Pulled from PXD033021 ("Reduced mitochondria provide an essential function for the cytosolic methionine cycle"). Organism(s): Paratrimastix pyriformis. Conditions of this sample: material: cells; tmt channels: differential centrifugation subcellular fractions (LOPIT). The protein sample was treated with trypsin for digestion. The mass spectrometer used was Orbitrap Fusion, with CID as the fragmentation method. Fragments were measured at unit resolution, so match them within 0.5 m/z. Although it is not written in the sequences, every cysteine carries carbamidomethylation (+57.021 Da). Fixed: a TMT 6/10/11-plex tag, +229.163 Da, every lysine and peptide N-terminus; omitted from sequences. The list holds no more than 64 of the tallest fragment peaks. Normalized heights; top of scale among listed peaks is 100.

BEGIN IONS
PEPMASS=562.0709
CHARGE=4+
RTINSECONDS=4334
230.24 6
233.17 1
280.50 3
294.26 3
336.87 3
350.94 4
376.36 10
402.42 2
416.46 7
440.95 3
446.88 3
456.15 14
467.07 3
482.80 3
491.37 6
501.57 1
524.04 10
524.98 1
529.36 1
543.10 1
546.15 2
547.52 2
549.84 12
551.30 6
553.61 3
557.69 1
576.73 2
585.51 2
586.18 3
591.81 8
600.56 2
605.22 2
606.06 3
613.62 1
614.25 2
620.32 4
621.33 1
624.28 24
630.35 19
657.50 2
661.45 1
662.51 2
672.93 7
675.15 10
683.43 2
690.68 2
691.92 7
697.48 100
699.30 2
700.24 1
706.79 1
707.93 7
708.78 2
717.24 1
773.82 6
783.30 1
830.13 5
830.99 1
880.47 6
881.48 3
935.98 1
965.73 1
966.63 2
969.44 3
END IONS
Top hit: KLMTNYRPYEDK
P(correct): 0.99
Modifications: only the fixed ones | Formula: C93[13C]12H168N21[15N]3O27S | Calculated monoisotopic mass: 2244.2545 Da | Explained intensity: 28% | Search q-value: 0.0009 | From protein: Ribosomal protein L1 (PAPYR_10299, A0ABQ8UA40) | Location: 95-106 | Organism: Paratrimastix pyriformis | Measured neutral mass: 2244.254 Da
Labelled peaks: 376.36 (y(1)) | 491.37 (y(2)) | 620.32 (y(3)) | 880.47 (y(5)) | 600.56 (y(7)^2) | 707.93 (y(9)^2) | 830.13 (y(11)^2) | 294.26 (b(1)^2) | 416.46 (b(3)^2) | 524.04 (b(5)^2) | 456.15 (b(7)^3) | 624.28 (b(11)^3) | 621.33 (y(3) iso1) | 881.48 (y(5) iso1)